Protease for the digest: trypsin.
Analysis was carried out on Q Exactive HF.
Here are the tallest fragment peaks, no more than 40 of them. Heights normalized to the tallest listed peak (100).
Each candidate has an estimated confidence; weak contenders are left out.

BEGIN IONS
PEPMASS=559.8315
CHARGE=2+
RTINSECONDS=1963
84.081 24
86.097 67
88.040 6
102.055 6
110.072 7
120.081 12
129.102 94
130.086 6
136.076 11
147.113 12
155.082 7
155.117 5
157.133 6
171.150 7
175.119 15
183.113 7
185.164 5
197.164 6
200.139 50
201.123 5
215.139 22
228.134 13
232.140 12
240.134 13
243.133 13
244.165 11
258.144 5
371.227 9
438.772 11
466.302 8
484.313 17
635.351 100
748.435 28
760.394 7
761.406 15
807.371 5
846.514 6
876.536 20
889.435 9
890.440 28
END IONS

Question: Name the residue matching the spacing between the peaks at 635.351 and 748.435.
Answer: The difference is 113.084, which corresponds to leucine or isoleucine (L/I), residue mass 113.084.

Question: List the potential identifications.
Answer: IEKLPYSIR (highly likely, 95%)

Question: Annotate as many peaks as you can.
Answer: immonium K-NH3 84.081; immonium L/I 86.097; immonium E 102.055; immonium Y 136.076; y1 175.119; int(SI-H2O) 183.113; int(SI) 201.123; a2 215.139; int(EK-H2O) 240.134; b2 243.133; int(EK) 258.144; b3 371.227; y7^2 438.772; b4-H2O 466.302; b4 484.313; y5 635.351; y6 748.435; y7 876.536

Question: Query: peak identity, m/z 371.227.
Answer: It is b3 at m/z 371.227: the first 3 residues (IEK), charge 1+.

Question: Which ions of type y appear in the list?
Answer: y1, y5, y6 and y7.

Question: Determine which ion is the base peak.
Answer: The m/z 635.351 peak is y5, meaning the last 5 residues (PYSIR), charge 1+.